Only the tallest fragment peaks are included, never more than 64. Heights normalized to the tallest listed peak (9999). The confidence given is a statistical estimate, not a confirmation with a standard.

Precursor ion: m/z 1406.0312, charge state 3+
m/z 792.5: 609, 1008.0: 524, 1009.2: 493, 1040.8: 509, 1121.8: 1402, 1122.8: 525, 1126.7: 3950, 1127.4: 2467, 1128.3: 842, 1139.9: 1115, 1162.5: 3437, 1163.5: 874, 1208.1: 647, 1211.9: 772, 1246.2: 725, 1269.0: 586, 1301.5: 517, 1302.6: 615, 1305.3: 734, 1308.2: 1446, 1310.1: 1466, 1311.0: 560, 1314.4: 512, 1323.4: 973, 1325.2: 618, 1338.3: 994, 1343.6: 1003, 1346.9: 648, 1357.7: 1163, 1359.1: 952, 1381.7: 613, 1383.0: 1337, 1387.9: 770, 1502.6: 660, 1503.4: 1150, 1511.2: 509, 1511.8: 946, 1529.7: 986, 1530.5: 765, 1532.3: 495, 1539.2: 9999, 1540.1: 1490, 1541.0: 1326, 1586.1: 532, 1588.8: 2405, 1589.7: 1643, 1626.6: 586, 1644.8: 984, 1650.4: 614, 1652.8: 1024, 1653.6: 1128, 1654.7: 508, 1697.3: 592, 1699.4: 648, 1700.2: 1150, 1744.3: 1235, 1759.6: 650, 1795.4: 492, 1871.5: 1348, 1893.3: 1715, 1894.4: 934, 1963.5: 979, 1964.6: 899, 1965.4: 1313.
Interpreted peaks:
1586.1 y14
1700.2 y15
1126.7 y21++
1162.5 y22++
1211.9 y23++
1383.0 y26++
1539.2 y29++
1040.8 b10
1139.9 b11
1893.3 b18
1511.8 y13-NH3
1121.8 b11-H2O
1894.4 b18 isotope
Possible identities:
1. SSQPLSVVIEVPTNNDIVAPGAEVVNGPDDTASSQLEFYR via the M+1 peak (40%)
2. SSQPLSVVIEVPTNNDIVAPGAEVVN[Deamidated]GPDDTASSQLEFYR (20%)
3. SSQPLSVVIEVPTNN[Deamidated]DIVAPGAEVVNGPDDTASSQLEFYR (10%)
4. SSQPLSVVIEVPTNNDIVAPGAEVVNGPDDTASSQ[Deamidated]LEFYR (5%)
5. something unlisted (25%)
Precursor neutral mass: 4215.072 Da (M+1 peak)

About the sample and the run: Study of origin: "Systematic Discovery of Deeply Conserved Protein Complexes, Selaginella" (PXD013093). The sample material stems from Selaginella moellendorffii. The digest was prepared with trypsin. The spectra were recorded on Orbitrap Fusion Lumos. Fragment masses are of low resolution, good to about 0.5 m/z.